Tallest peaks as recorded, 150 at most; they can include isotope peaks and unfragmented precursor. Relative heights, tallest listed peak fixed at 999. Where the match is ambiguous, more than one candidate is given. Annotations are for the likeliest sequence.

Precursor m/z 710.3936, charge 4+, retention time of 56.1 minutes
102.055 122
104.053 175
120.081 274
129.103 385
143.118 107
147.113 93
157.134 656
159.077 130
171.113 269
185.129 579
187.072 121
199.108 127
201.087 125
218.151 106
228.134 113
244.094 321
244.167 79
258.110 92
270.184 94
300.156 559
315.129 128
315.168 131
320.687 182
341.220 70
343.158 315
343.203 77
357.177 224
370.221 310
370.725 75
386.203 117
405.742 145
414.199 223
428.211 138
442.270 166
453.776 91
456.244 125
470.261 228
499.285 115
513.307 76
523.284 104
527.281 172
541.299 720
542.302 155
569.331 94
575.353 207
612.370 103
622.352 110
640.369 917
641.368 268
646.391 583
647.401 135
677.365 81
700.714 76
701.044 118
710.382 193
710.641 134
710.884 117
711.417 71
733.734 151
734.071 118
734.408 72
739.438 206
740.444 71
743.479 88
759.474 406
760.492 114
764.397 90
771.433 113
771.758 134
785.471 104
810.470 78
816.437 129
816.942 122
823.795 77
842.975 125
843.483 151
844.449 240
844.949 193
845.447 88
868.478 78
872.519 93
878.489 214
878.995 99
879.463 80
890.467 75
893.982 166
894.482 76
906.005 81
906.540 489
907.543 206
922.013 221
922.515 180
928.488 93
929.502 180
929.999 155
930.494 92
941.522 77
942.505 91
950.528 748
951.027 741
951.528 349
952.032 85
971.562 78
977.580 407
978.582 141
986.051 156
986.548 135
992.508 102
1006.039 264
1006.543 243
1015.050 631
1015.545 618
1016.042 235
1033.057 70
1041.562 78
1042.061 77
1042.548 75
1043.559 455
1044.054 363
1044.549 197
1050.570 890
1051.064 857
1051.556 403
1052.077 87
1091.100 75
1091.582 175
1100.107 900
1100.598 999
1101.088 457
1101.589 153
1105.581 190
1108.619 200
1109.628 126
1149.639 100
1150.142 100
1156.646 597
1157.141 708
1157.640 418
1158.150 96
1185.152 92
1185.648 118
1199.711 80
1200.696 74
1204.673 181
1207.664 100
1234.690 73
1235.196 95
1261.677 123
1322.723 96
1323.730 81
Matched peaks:
| m/z | ion |
|---|---|
| 147.11 | y1 |
| 575.35 | y5 |
| 646.39 | y6 |
| 759.47 | y7 |
| 906.54 | y8 |
| 453.78 | y8(2+) |
| 977.58 | y9 |
| 1108.62 | y10 |
| 1322.72 | y12 |
| 844.45 | y15(2+) |
| 893.98 | y16(2+) |
| 929.50 | y17(2+) |
| 986.05 | y18(2+) |
| 1043.56 | y19(2+) |
| 1100.11 | y20(2+) |
| 733.73 | y20(3+) |
| 1156.65 | y21(2+) |
| 771.43 | y21(3+) |
| 1234.69 | y23(2+) |
| 185.13 | b2 |
| 300.16 | b3 |
| 428.21 | b5 |
| 527.28 | b6 |
| 640.37 | b7 |
| 868.48 | b9 |
| 816.44 | b16(2+) |
| 129.10 | y1-18 |
| 1091.10 | y20-18(2+) |
| 622.35 | b7-18 |
| 157.13 | a2 |
| 499.29 | a6 |
| 612.37 | a7 |
| 143.12 | internal AV-28 |
| 159.08 | internal AD-28 |
| 171.11 | internal AV |
| 187.07 | internal AD |
| 228.13 | internal AGV |
| 244.09 | internal DAG |
| 258.11 | internal ADA |
| 270.18 | internal GVI |
| 315.13 | internal ADAG |
| 341.22 | internal AGVI |
| 386.20 | internal LANS |
| 104.05 | immonium M |
| 120.08 | immonium F |
| 641.37 | b7 13C |
| 734.07 | y20(3+) 13C |
| 734.41 | y20(3+) 13C2 |
| 816.94 | b16(2+) 13C |
| 844.95 | y15(2+) 13C |
| 845.45 | y15(2+) 13C2 |
| 894.48 | y16(2+) 13C |
| 907.54 | y8 13C |
| 930.00 | y17(2+) 13C |
| 930.49 | y17(2+) 13C2 |
| 978.58 | y9 13C |
| 986.55 | y18(2+) 13C |
| 1044.05 | y19(2+) 13C |
| 1044.55 | y19(2+) 13C2 |
| 1109.63 | y10 13C |
| 1157.14 | y21(2+) 13C |
| 1157.64 | y21(2+) 13C2 |
| 1158.15 | y21(2+) 13C3 |
| 1235.20 | y23(2+) 13C |
| 1323.73 | y12 13C |
Leading candidate: IADAGVILDLAVHDIDVMAFLANSKVK
Certainty: 99%
Not ruled out: none
Elemental formula: C128H212N32O38S | Monoisotopic mass: 2837.5361 Da | Intensity explained: 48% | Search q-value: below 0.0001 | Protein match: UDP-N-acetylglucosamine 3-dehydrogenase (MMP0352, Q6M0B9) | Location: 160-186 | Organism: Methanococcus maripaludis | Measured neutral mass: 2837.545 Da

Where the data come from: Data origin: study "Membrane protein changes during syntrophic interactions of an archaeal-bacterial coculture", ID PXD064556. The study covers Nitratidesulfovibrio vulgaris str. Hildenborough and Methanococcus maripaludis S2. Experimental condition: treatment: monoculture; material: whole cells; medium: CCMA medium, anaerobic, 37 °C; time: stationary phase. Digestion enzyme: trypsin. Instrument and fragmentation method: Orbitrap Exploris 480, HCD.